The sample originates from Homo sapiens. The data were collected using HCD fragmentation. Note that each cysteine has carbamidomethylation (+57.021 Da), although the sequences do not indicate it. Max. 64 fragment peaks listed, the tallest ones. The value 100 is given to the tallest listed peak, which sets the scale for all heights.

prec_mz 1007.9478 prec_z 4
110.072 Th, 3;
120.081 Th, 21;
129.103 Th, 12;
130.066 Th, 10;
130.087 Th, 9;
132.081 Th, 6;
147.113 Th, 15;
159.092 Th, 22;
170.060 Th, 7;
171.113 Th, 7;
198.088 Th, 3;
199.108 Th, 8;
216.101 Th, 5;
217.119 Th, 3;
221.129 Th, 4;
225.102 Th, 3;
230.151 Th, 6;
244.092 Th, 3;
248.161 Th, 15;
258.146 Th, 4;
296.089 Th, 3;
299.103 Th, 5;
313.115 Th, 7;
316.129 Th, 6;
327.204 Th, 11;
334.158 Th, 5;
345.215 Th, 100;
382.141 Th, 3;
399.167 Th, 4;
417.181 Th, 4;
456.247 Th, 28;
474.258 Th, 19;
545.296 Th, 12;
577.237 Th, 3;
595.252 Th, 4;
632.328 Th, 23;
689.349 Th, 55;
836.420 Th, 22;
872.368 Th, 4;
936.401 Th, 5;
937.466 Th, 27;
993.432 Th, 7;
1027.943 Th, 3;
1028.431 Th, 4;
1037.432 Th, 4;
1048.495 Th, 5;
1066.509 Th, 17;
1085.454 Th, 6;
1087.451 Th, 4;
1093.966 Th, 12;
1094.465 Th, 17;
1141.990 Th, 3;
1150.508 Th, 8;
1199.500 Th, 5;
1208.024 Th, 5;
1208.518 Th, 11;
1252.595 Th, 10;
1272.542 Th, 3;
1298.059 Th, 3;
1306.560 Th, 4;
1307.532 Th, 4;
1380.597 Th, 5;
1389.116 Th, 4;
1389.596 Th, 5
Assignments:
147.113  y1 +K
248.161  y2 +T
345.215  y3 +P
474.258  y4 +E
545.296  y5 +A
632.328  y6 +S
689.349  y7 +G
836.420  y8 +F
937.466  y9 +T
1066.509  y10 +E
1252.595  y11 +W
595.252  b6
1087.451  b10
872.368  b16^2
936.401  b17^2 +Q
993.432  b18^2 +N
1093.966  b20^2 +SN
1150.508  b21^2 +I
1208.024  b22^2 +D
1389.116  b25^2 +QSF
129.103  y1-H2O
130.087  y1-NH3
230.151  y2-H2O
327.204  y3-H2O
456.247  y4-H2O
1048.495  y10-H2O
577.237  b6-H2O
1027.943  b19-H2O^2
1028.431  b19-NH3^2
1085.454  b20-NH3^2
1141.990  b21-NH3^2
1199.500  b22-NH3^2
1306.560  b24-H2O^2
1380.597  b25-NH3^2
171.113  int. GL
198.088  int. QS-H2O
199.108  int. PT
216.101  int. QS
244.092  int. DQ
258.146  int. SGL
316.129  int. WE
334.158  int. FW
399.167  int. WET-H2O
417.181  int. WET
110.072  imm H
120.081  imm F
159.092  imm W
1094.465  b20^2 13C
1208.518  b22^2 13C
Possible identities:
1. SPSEGHSYQNSGLDHFQNSNIDQSFWETFGSAEPTK (0.99)
Modifications: none | Formula: C175H246N48O63 | Monoisotopic mass: 4027.7521 Da | Share of listed intensity explained: 89% | Species: Homo sapiens